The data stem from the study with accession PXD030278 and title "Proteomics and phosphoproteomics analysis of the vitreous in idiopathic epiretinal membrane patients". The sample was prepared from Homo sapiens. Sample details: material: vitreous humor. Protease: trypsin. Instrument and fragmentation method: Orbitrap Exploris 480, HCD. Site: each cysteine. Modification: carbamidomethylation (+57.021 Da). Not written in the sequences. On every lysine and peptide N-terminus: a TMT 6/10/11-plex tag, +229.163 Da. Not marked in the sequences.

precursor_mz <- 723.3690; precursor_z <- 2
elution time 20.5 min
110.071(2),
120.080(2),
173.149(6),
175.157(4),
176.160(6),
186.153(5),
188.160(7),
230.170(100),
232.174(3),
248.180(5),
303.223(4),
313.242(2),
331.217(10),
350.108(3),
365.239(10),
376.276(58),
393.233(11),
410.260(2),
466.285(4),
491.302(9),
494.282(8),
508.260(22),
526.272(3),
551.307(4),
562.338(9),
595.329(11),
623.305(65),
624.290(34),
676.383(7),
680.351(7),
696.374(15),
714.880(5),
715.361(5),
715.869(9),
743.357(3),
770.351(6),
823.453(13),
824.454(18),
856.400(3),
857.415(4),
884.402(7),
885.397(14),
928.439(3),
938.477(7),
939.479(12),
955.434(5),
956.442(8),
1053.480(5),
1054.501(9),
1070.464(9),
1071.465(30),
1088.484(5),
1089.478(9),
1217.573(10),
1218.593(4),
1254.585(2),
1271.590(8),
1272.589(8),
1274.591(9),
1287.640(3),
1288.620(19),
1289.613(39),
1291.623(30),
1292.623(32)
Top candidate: YDDFNADK [very strong]
Modified residues: only the fixed ones
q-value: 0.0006
From protein: Follistatin-related protein 5 (FSTL5, Q8N475)
Location: 224-231
Stretches of unproven order: none
Peak annotations:
m/z 376.276: y1
m/z 491.302: y2
m/z 562.338: y3
m/z 676.383: y4
m/z 823.453: y5
m/z 938.477: y6
m/z 393.233: b1
m/z 508.260: b2
m/z 770.351: b4
m/z 884.402: b5
m/z 955.434: b6
m/z 1070.464: b7
m/z 365.239: a1
m/z 856.400: a5
m/z 120.080: imm. F
m/z 230.170: whole tag